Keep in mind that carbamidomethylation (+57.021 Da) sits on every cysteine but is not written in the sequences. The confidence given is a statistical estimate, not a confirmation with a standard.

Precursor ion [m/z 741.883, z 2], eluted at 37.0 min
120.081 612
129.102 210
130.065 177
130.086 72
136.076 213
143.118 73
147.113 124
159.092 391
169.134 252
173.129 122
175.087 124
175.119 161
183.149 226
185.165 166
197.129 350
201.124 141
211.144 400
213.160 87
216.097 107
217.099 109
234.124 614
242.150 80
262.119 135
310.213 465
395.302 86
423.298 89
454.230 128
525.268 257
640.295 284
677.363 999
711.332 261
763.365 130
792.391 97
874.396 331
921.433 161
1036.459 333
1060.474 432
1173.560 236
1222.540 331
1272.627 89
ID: LPVIWYAN[Deamidated]ASGYK (99%)
Intensity explained: 54%
Cleavages seen: 9 of 12
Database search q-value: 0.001
Measured neutral mass: 1481.751 Da
Peak annotations: 147.113 [y1], 454.230 [y4], 525.268 [y5], 640.295 [y6], 711.332 [y7], 874.396 [y8], 1060.474 [y9], 1173.560 [y10], 1272.627 [y11], 211.144 [b2], 310.213 [b3], 423.298 [b4], 129.102 [y1-H2O], 130.086 [y1-NH3], 183.149 [a2], 395.302 [a4], 169.134 [internal PV-CO], 185.165 [internal VI-CO], 197.129 [internal PV], 213.160 [internal VI], 216.097 [internal ASG], 136.076 [immonium Y], 159.092 [immonium W]

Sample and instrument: The proteins underwent trypsin digestion. Instrument = Q Exactive HF; fragmentation = HCD.